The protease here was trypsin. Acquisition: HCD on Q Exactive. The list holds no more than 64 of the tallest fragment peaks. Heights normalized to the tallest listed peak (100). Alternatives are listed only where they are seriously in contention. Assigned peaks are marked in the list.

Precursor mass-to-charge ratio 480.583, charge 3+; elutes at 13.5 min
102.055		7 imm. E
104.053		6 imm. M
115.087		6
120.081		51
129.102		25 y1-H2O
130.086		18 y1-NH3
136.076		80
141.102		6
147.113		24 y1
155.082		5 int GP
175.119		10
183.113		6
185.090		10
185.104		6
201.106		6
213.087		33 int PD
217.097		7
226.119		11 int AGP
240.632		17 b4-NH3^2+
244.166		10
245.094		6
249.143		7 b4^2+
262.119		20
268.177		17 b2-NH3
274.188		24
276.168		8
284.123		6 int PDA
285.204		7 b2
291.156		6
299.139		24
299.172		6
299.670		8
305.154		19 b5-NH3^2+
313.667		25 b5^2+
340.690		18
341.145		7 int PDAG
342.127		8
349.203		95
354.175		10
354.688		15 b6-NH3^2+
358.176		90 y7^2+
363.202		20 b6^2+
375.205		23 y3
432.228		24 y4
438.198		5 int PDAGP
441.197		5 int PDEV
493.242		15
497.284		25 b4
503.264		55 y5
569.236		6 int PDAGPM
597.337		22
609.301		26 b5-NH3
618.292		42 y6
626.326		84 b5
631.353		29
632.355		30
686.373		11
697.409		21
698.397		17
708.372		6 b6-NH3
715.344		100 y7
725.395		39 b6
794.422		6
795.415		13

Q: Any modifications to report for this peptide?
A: No reportable modification.

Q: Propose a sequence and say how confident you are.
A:
1. KRPDEVPDAGPMK (confidence 99%)

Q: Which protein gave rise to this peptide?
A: Isoform 3 of Neuroplastin (Nptn, P97300-3), residues 247 to 259.

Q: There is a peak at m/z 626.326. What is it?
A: The peak at m/z 626.326 comes from b5, that is, the first 5 residues (KRPDE), charge 1+.

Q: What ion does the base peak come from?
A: mz=715.344; ion=y7; description=the last 7 residues (PDAGPMK), charge 1+

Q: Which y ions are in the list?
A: y1, y3, y4, y5, y6 and y7.